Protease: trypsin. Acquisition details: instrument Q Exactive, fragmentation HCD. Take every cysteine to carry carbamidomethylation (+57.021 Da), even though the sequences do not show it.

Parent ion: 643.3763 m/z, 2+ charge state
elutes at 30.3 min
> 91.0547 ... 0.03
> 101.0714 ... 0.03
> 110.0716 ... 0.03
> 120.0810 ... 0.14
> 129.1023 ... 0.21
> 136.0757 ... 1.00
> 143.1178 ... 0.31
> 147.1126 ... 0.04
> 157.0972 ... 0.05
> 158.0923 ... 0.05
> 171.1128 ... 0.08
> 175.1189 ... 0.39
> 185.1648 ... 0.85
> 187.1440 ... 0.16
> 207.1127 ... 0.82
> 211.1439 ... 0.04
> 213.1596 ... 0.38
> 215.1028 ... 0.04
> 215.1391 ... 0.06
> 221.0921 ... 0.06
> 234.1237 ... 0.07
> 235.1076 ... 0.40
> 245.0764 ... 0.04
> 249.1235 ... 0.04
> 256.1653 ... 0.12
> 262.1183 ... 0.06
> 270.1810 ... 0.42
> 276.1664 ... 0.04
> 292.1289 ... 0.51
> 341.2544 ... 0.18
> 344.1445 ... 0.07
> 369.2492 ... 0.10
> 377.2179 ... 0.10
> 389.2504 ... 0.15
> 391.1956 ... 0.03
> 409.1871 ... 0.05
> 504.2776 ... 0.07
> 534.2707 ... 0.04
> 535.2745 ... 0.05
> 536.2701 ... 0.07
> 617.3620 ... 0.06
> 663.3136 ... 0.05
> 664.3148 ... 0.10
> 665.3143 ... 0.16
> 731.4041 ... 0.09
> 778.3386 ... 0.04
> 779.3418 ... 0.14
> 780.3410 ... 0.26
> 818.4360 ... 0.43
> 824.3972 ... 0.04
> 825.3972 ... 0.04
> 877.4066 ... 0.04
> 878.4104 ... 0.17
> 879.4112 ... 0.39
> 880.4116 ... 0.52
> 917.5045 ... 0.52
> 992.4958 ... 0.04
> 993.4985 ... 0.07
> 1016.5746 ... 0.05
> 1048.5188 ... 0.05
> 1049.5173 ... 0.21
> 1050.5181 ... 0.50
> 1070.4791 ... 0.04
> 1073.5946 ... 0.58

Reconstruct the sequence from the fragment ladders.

Precursor neutral mass is 1284.738 Da (m/z 643.3763, charge state 2+).

Reading the y ions from the C-terminus, with water plus a proton (19.018) as the start:
y1 175.1189: +156.1011 = R
y2 276.1664: +101.0475 = T
y3 389.2504: +113.0840 = L/I
y4 504.2776: +115.0272 = D
y5 617.3620: +113.0844 = L/I
y6 731.4041: +114.0421 = N
y7 818.4360: +87.0319 = S
y8 917.5045: +99.0685 = V
y9 1016.5746: +99.0701 = V
y10 1073.5946: +57.0200 = G
Last y ion to MH+: 212.15 = a gap, perhaps L/I + V

The b series goes from the N-terminus, and its starting value is a proton (1.007):
b2 213.1596: +212.1523 = a gap, perhaps L/I + V
b3 270.1810: +57.0214 = G
b4 369.2492: +99.0682 = V

So far the sequence reads {212.1523}GVVSNLDLTR, with masses in place of the unread parts. Each L may be isoleucine.

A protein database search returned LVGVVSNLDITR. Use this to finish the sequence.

Gap 212.1523 -> LV (212.152)
Total: 1284.740 Da calculated, 1284.738 Da from the precursor.

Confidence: 0.99
Peaks accounted for: 158.0923: y1-NH3; 175.1189: y1; 185.1648: a2; 213.1596: b2; 256.1653: int VGV; 270.1810: b3; 276.1664: y2; 341.2544: a4; 369.2492: b4; 389.2504: y3; 504.2776: y4; 617.3620: y5; 731.4041: y6; 818.4360: y7; 917.5045: y8; 1016.5746: y9; 1073.5946: y10